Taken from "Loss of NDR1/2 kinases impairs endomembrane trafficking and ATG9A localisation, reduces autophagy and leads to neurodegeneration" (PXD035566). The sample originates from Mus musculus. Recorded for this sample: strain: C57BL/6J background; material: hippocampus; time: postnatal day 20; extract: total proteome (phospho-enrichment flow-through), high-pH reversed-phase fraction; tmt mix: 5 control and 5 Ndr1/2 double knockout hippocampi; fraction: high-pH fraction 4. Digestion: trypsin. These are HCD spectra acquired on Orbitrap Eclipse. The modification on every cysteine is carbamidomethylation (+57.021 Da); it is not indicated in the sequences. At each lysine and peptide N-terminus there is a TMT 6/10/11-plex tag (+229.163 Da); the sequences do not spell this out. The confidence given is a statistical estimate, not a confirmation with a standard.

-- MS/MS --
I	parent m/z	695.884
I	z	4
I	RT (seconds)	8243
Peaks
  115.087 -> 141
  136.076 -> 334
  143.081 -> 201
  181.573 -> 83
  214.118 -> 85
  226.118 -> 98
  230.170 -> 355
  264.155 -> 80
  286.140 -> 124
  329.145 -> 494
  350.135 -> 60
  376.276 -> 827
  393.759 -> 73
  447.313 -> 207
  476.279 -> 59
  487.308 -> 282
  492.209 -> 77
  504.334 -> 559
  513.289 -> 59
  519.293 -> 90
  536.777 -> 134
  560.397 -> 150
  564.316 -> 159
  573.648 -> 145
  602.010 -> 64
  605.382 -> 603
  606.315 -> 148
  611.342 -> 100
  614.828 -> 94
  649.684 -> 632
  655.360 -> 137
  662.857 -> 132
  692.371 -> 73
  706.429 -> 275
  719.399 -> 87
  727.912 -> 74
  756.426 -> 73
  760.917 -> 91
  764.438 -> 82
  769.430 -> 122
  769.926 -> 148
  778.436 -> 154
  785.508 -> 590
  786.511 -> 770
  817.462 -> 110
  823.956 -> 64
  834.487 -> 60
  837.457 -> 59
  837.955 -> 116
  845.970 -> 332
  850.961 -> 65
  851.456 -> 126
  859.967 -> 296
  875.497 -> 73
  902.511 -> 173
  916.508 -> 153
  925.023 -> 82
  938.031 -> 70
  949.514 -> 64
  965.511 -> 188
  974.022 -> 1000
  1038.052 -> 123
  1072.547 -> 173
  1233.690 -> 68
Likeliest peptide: RLEEEADRLITYLDQTTQK (99%)
Modifications: only the fixed ones
Elemental formula: C115[13C]8H204N30[15N]2O40
Theoretical neutral mass: 2779.5122 Da
Bonds covered: 11 of 18
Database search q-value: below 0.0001
Protein match: Cullin-4B (Cul4b, A2A432)
Position in protein: 477-495
Species: Mus musculus
Measured neutral mass: 2779.507 Da
Stretches of unproven order: R1-D7
Matched peaks: 376.276 y1 +K | 504.334 y2 +Q | 605.382 y3 +T | 706.429 y4 +T | 834.487 y5 +Q | 949.514 y6 +D | 1072.547 b7 | 536.777 b7++ | 614.828 b8++ +R | 727.912 b10++ +LI | 778.436 b11++ +T | 519.293 b11+++ | 859.967 b12++ +Y | 573.648 b12+++ | 916.508 b13++ +L | 611.342 b13+++ | 974.022 b14++ +D | 649.684 b14+++ | 1038.052 b15++ +Q | 692.371 b15+++ | 487.308 y2-NH3 | 817.462 y5-NH3 | 606.315 b8-NH3++ | 662.857 b9-NH3++ | 719.399 b10-NH3++ | 769.430 b11-H2O++ | 769.926 b11-NH3++ | 850.961 b12-H2O++ | 851.456 b12-NH3++ | 965.511 b14-NH3++ | 136.076 Imm-Y | 230.170 whole tag